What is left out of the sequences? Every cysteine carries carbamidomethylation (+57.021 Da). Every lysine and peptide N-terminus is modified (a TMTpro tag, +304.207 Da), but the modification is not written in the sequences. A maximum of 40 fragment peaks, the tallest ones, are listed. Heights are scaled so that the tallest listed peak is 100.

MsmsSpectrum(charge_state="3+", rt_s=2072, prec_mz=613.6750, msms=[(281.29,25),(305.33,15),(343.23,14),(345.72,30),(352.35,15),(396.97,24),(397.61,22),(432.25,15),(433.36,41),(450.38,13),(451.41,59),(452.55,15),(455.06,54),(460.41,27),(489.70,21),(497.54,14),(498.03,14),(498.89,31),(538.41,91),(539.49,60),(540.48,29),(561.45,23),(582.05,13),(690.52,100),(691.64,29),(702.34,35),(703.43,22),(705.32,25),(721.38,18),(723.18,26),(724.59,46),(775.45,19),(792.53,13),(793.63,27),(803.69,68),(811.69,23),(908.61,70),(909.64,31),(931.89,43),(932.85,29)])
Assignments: 451.41 [y(1)]; 538.41 [y(2)]; 724.59 [y(4)]; 811.69 [y(5)]; 908.61 [y(6)]; 455.06 [y(6)(2+)]; 433.36 [b(1)]; 561.45 [b(2)]; 690.52 [b(3)]; 803.69 [b(4)]; 452.55 [y(1) 13C]; 691.64 [b(3) 13C]; 909.64 [y(6) 13C]
Ranked matches: {"QQELQPSGESK": 0.99}
Chemical formula: C66[13C]14H133N17[15N]4O27; Monoisotopic mass: 1838.0031 Da; Bonds covered: 9 of 10; From protein: Dystonin (Dst, Q91ZU6); Residues: 1534-1544; Organism: Mus musculus; Measured neutral mass: 1838.003 Da

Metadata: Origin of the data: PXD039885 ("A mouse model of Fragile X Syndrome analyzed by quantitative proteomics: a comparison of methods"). The origin of the sample is Mus musculus. Cryopulverized cerebellum lysed by sonication, DTT/CAA, SP3 cleanup and on-bead Trypsin/LysC digestion; TMTpro labeling and high pH reverse phase fractionation; EASY-nLC 1200, 50 cm EASY-Spray column, Orbitrap Eclipse with MS2, SPS-MS3 or RTS-MS3 acquisition. Sample details: material: cerebellum; tmt mix: wild type and Fmr1 knockout. Protease for the digest: trypsin. For these measurements the instrument was Orbitrap Eclipse and fragmentation was done by HCD. Fragments were measured at unit resolution, so match them within 0.5 m/z.